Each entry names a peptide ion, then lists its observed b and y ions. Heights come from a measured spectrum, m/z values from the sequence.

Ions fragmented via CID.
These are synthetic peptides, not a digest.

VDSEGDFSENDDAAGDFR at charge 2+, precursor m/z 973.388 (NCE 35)
302.135 11 b3
322.187 380 y2
431.177 29 b4
437.214 55 y3
488.199 21 b5
494.236 323 y4
555.228 1 y10++
565.273 300 y5
598.744 1 y11++
603.226 77 b6
636.310 333 y6
672.279 18 y12++
729.792 6 y13++
750.294 237 b7
751.337 313 y7
758.303 48 y14++
822.824 120 y15++
837.326 80 b8
866.340 812 y16++
866.364 812 y8
923.854 52 y17++
966.369 3 b9
980.407 259 y9
1080.412 83 b10
1109.449 346 y10
1195.439 115 b11
1196.481 999 y11
1310.465 162 b12
1343.550 410 y12
1381.503 108 b13
1452.540 191 b14
1458.577 99 y13
1509.561 28 b15
1515.598 287 y14
1624.588 191 b16
1644.641 17 y15
1731.673 9 y16
1771.657 40 b17

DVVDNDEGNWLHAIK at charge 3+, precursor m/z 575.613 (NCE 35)
215.103 57 b2
260.197 1 y2
314.171 13 b3
331.234 1 y3
384.232 1 y6++
429.198 3 b4
441.253 1 y7++
468.293 1 y4
469.764 3 y8++
534.285 4 y9++
543.241 1 b5
581.377 1 y5
591.799 4 y10++
648.820 20 y11++
658.268 1 b6
697.802 4 b12++
706.334 199 y12++
733.321 9 b13++
755.868 999 y13++
767.456 1 y6
787.310 1 b7
789.863 1 b14++
805.402 1 y14++
881.499 1 y7
938.521 1 y8
1067.563 1 y9
1144.454 1 b10

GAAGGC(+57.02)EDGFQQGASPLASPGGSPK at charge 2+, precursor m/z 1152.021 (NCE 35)
331.198 3 y3
388.219 13 y4
445.241 25 y5
474.177 19 b6
542.293 575 y6
603.219 24 b7
627.328 2 y14++
629.325 466 y7
691.357 11 y15++
700.362 295 y8
718.246 129 b8
764.891 14 y16++
775.268 46 b9
793.402 2 y17++
813.446 63 y9
850.916 8 y18++
910.499 999 y10
915.437 15 y19++
922.336 98 b10
995.452 31 y20++
997.531 791 y11
1050.395 153 b11
1068.568 129 y12
1087.992 234 y23++
1123.511 11 y24++
1125.590 592 y13
1178.453 181 b12
1235.475 54 b13
1253.648 230 y14
1306.512 277 b14
1381.707 274 y15
1393.544 401 b15
1490.596 9 b16
1528.775 69 y16
1585.797 366 y17
1603.681 155 b17
1674.718 326 b18
1700.824 110 y18
1761.750 388 b19
1829.866 39 y19
1858.802 15 b20
1915.824 12 b21
1972.845 25 b22
1989.897 3 y20

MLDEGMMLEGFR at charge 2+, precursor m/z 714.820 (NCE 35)
245.132 199 b2
322.187 65 y2
360.159 173 b3
376.692 5 y6++
379.209 515 y3
489.201 160 b4
508.251 657 y4
535.244 3 y9++
546.223 75 b5
592.757 115 y10++
621.336 704 y5
649.299 174 y11++
677.263 375 b6
752.376 866 y6
808.304 313 b7
883.416 314 y7
921.388 352 b8
940.438 851 y8
1050.430 411 b9
1069.480 337 y9
1107.452 69 b10
1184.507 999 y10
1254.520 176 b11
1297.592 57 y11

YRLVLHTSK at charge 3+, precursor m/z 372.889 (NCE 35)
147.113 125 y1
168.100 1 y3++
217.132 16 b3++
234.145 105 y2
236.629 575 y4++
266.666 68 b4++
293.171 177 y5++
320.172 87 b2
323.208 56 b5++
335.193 859 y3
342.706 21 y6++
391.737 397 b6++
399.248 43 y7++
433.256 437 b3
442.261 198 b7++
472.251 631 y4
477.298 302 y8++
485.777 999 b8++
532.324 861 b4
585.336 212 y5
645.408 775 b5
684.404 9 y6
782.467 53 b6
797.488 1 y7
970.547 1 b8

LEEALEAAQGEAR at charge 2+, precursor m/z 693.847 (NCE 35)
243.134 112 b2
246.156 235 y2
316.162 2 y6++
372.177 100 b3
375.199 123 y3
416.201 6 y8++
432.220 817 y4
443.214 205 b4
472.743 12 y9++
508.262 4 y10++
556.298 326 b5
560.279 583 y5
572.783 172 y11++
631.316 775 y6
637.305 22 y12++
685.340 544 b6
702.353 883 y7
756.377 447 b7
827.415 505 b8
831.396 999 y8
944.480 370 y9
955.473 595 b9
1012.495 141 b10
1015.517 183 y10
1141.537 223 b11
1144.559 164 y11
1212.574 122 b12
1273.602 1 y12

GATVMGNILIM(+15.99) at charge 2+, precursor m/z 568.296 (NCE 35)
166.053 281 y1
230.114 70 b3
279.137 498 y2
329.182 204 b4
392.221 778 y3
460.222 560 b5
505.305 498 y4
517.244 132 b6
619.348 80 y5
631.287 157 b7
676.370 902 y6
744.371 319 b8
807.410 796 y7
857.455 417 b9
906.479 81 y8
970.539 999 b10
1007.526 18 y9

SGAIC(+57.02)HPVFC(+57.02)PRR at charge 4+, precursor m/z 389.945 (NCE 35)
111.078 1 y2+++
143.429 7 y3+++
145.061 119 b2
166.114 1 y2++
175.119 21 y1
214.640 4 y3++
216.098 75 b3
278.818 2 y6+++
294.655 4 y4++
313.639 19 b6++
329.182 32 b4
331.220 2 y2
356.855 62 y8+++
368.190 37 y5++
410.199 337 y9+++
417.724 8 y6++
428.273 4 y3
447.894 541 y10+++
461.553 5 b12+++
466.250 178 y7++
471.573 999 y11+++
489.213 6 b5
534.780 121 y8++
565.250 1 b10++
613.776 2 b11++
614.795 61 y9++
626.271 18 b6
671.337 4 y10++
691.826 1 b12++
723.324 1 b7
735.366 1 y12++
735.372 1 y5

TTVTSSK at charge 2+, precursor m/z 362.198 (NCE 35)
147.113 20 y1
203.103 379 b2
234.145 10 y2
261.150 17 y5++
302.171 20 b3
311.674 22 y6++
321.177 37 y3
403.219 19 b4
422.225 214 y4
490.251 17 b5
521.293 999 y5
577.283 6 b6
622.341 49 y6

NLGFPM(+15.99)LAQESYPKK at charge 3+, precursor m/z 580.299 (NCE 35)
228.134 62 b2
268.166 2 y4++
275.208 2 y2
285.156 14 b3
311.682 3 y5++
372.261 12 y3
376.203 5 y6++
432.224 25 b4
440.232 2 y7++
475.751 9 y8++
529.277 5 b5
532.293 16 y9++
535.324 20 y4
622.356 6 y5
654.337 97 y11++
727.871 49 y12++
751.398 9 y6
756.382 999 y13++
789.396 6 b7
796.893 12 b14++
812.924 20 y14++
860.433 1 b8
879.457 5 y7
950.494 2 y8
1063.578 2 y9
1367.630 1 b12

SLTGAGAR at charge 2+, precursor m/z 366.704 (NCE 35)
175.119 63 y1
201.123 437 b2
216.122 9 y5++
246.156 30 y2
266.646 101 y6++
302.171 122 b3
303.178 97 y3
323.188 27 y7++
359.193 26 b4
374.215 37 y4
430.230 64 b5
431.236 192 y5
487.251 11 b6
532.284 999 y6
558.288 13 b7
645.368 14 y7

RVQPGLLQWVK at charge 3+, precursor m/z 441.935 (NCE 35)
147.113 112 y1
192.621 26 b3++
241.148 150 b4++
246.181 75 y2
256.177 36 b2
269.658 503 b5++
280.663 79 y4++
326.200 724 b6++
337.205 502 y5++
382.742 780 b7++
384.235 582 b3
393.747 194 y6++
422.258 9 y7++
432.261 220 y3
446.772 49 b8++
470.784 418 y8++
481.288 5 b4
534.814 5 y9++
538.310 916 b5
539.811 528 b9++
560.319 989 y4
584.348 29 y10++
589.346 815 b10++
651.394 788 b6
673.403 999 y5
764.478 37 b7
786.487 224 y6
843.509 23 y7
892.536 17 b8
940.561 19 y8
1078.616 7 b9